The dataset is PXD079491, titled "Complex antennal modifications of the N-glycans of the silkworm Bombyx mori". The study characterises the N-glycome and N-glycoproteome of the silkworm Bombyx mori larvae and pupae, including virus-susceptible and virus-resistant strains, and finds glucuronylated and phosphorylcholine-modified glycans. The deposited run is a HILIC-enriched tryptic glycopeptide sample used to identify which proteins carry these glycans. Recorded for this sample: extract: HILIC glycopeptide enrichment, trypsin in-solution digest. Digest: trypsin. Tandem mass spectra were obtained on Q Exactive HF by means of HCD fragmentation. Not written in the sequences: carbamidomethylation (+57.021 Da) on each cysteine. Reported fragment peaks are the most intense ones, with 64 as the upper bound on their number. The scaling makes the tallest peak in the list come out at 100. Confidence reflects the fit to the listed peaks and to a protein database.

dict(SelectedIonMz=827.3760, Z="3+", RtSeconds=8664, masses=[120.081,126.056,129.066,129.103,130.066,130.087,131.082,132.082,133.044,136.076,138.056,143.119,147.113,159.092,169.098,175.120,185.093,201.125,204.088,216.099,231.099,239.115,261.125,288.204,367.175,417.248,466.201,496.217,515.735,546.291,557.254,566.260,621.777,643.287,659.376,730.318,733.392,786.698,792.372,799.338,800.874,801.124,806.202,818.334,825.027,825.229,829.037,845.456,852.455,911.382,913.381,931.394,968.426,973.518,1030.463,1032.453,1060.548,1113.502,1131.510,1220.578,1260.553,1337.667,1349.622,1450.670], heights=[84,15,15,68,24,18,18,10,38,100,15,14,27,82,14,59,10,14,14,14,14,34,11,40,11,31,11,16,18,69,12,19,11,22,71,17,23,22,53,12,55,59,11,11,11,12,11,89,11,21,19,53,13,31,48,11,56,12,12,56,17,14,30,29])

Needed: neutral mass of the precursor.
Computed: 2479.106 Da. Method: (m/z − 1.00728) × 3.

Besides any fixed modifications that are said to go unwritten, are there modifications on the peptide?
No, none to report.

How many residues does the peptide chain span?
Number of residues: 20.

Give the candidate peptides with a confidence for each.
THQEFSSNVTECSQWIEELR
How sure: 0.99

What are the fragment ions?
[(175.12, "y1"), (288.20, "y2"), (417.25, "y3"), (546.29, "y4"), (659.38, "y5"), (845.46, "y6"), (973.52, "y7"), (1060.55, "y8"), (1220.58, "y9"), (1349.62, "y10"), (1450.67, "y11"), (239.12, "b2"), (367.18, "b3"), (496.22, "b4"), (643.29, "b5"), (730.32, "b6"), (931.39, "b8"), (466.20, "b8++"), (1030.46, "b9"), (515.74, "b9++"), (1131.51, "b10"), (566.26, "b10++"), (1260.55, "b11"), (911.38, "b15++"), (1032.45, "b17++"), (799.34, "b7-H2O"), (913.38, "b8-H2O"), (1113.50, "b10-H2O"), (557.25, "b10-H2O++"), (621.78, "b11-H2O++"), (201.13, "int VT"), (216.10, "int SQ"), (231.10, "int TE"), (120.08, "immonium F"), (133.04, "immonium C(cam)"), (159.09, "immonium W")]

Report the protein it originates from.
Nesprin-1 (A0A8R2LZE5), residues 4497 to 4516; it is shared, with other genes numbering 8.

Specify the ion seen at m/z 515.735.
m/z 515.735: b9++, the first 9 residues (THQEFSSNV), charge 2+.